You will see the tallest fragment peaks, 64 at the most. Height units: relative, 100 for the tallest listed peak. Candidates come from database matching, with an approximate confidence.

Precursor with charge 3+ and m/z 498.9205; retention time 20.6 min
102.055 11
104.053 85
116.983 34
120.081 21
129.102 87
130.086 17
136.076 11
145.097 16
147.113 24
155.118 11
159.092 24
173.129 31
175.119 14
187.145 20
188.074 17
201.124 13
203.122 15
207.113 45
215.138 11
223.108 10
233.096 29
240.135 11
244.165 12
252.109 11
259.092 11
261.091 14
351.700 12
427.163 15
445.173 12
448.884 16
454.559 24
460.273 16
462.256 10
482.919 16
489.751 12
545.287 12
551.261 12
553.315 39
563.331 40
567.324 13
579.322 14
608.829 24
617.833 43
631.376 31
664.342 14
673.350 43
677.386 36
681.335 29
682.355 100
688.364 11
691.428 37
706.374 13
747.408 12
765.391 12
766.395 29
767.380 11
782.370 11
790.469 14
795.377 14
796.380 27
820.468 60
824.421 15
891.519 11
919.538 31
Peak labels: 102.055: immonium E, 104.053: immonium M, 129.102: y1-18, 130.086: y1-17, 136.076: immonium Y, 147.113: y1, 159.092: immonium W, 233.096: a2, 244.165: y2, 259.092: int EE, 261.091: b2, 427.163: int EEW-18, 445.173: int EEW, 460.273: y7^2+, 553.315: y8^2+, 563.331: y4, 608.829: y9-18^2+, 617.833: y9^2+, 673.350: y10-18^2+, 682.355: y10^2+, 691.428: y5, 820.468: y6, 919.538: y7
Putative IDs:
- MEEWVEKYRPK (0.99)
Theoretical neutral mass: 1493.7337 Da; Error: +4.0 ppm; Matched intensity: 52%; Protein: Replication factor C large subunit (rfcL, Q6M0E9); Residues: 1-11
Probable second peptide in the scan: SFKELTLSKDSLK (3+), giving 462.256: y4, 677.386: y6, 706.374: b6, 790.469: y7, 891.519: y8

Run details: The study covers Nitratidesulfovibrio vulgaris str. Hildenborough and Methanococcus maripaludis S2. Sample conditions: treatment: monoculture; material: whole cells; medium: CCMA medium, anaerobic, 37 °C; time: stationary phase. The enzyme used for digestion was trypsin. Mass spectrometer Orbitrap Exploris 480, fragmentation HCD.